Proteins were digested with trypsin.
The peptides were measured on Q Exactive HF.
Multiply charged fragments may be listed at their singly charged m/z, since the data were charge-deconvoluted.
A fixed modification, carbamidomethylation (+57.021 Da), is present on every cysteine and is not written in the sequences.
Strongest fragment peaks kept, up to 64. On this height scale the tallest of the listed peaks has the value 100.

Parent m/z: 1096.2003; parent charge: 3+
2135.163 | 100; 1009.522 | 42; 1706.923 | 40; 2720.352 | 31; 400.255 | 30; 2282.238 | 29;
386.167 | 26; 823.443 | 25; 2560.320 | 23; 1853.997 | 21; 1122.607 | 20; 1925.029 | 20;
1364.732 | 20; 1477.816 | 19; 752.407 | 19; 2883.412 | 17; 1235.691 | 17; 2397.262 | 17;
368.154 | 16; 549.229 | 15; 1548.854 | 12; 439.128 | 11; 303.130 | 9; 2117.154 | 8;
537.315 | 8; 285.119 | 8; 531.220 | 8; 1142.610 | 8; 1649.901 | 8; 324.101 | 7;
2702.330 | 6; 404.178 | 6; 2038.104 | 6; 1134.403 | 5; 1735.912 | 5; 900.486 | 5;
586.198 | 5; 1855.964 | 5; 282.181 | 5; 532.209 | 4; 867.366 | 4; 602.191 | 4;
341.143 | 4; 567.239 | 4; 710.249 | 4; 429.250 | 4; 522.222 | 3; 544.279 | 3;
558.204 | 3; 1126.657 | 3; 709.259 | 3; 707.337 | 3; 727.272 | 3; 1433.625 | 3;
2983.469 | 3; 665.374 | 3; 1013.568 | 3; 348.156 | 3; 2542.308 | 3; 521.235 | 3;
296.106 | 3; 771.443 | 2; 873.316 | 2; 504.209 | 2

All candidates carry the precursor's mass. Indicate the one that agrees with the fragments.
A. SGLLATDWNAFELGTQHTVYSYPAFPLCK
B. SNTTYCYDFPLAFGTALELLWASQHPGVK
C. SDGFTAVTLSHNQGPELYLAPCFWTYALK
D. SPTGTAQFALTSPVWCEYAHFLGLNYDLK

SNTTYCYDFPLAFGTALELLWASQHPGVK, candidate B.

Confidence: near certain
Interpreted peaks: 282.181 PLA internal, 285.119 b3-18, 296.106 YC-28 internal, 303.130 b3, 324.101 YC internal, 386.167 b4-18, 400.255 y4, 404.178 b4, 429.250 FPLA internal, 439.128 CYD internal, 537.315 y5, 549.229 b5-18, 567.239 b5, 586.198 CYDF internal, 602.191 YCYD internal, 665.374 y6, 709.259 b6-18, 710.249 b6-17, 727.272 b6, 752.407 y7, 823.443 y8, 873.316 b7-17, 1009.522 y9, 1122.607 y10, 1235.691 y11, 1364.732 y12, 1477.816 y13, 1548.854 y14, 1649.901 y15, 1706.923 y16, 1853.997 y17, 1925.029 y18, 2038.104 y19, 2117.154 y20-18, 2135.163 y20, 2282.238 y21, 2397.262 y22, 2542.308 y23-18, 2560.320 y23, 2702.330 y24-18, 2720.352 y24, 2883.412 y25